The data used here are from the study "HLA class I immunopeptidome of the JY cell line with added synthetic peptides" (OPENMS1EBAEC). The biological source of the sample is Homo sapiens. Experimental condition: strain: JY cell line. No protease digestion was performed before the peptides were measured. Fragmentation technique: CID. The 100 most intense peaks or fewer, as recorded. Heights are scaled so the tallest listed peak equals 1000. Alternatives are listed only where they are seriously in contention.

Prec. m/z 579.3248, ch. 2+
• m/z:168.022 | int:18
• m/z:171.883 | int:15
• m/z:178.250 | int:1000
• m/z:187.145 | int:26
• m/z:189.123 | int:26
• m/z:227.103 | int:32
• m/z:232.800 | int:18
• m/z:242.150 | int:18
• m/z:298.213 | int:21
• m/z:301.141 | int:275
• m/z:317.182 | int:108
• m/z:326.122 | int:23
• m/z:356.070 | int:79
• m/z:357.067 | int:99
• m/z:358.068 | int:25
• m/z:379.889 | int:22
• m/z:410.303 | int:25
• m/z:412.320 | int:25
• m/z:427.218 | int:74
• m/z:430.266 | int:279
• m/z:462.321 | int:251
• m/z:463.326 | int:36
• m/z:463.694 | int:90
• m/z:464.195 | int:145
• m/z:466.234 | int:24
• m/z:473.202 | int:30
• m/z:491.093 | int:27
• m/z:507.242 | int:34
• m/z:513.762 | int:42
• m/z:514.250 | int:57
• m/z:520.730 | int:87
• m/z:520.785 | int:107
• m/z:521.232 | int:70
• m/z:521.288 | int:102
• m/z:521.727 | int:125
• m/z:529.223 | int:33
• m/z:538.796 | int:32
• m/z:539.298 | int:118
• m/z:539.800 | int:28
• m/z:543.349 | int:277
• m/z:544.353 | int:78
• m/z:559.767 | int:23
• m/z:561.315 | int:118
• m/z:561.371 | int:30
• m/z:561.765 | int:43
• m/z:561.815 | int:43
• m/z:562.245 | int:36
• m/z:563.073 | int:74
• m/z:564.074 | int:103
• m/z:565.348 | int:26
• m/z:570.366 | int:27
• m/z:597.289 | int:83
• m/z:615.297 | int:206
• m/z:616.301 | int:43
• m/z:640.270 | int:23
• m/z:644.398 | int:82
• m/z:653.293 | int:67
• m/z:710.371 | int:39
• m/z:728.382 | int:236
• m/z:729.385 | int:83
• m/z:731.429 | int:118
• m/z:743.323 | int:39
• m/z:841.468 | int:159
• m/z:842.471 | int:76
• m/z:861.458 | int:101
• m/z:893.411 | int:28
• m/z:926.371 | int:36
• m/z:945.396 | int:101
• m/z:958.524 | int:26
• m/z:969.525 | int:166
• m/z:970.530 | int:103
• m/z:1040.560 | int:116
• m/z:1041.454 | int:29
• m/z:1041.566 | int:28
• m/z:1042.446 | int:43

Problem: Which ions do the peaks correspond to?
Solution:
189.12  y2
317.18  y3
430.27  y4
543.35  y5
644.40  y6
731.43  y7
427.22  b4
514.25  b5
615.30  b6
728.38  b7
841.47  b8
969.53  b9
1040.56  b10
597.29  b6-H2O
710.37  b7-H2O
544.35  y5 isotope
616.30  b6 isotope
729.39  b7 isotope
842.47  b8 isotope
970.53  b9 isotope
1041.57  b10 isotope

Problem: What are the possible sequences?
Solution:
  SLPESTLLQAV [0.99]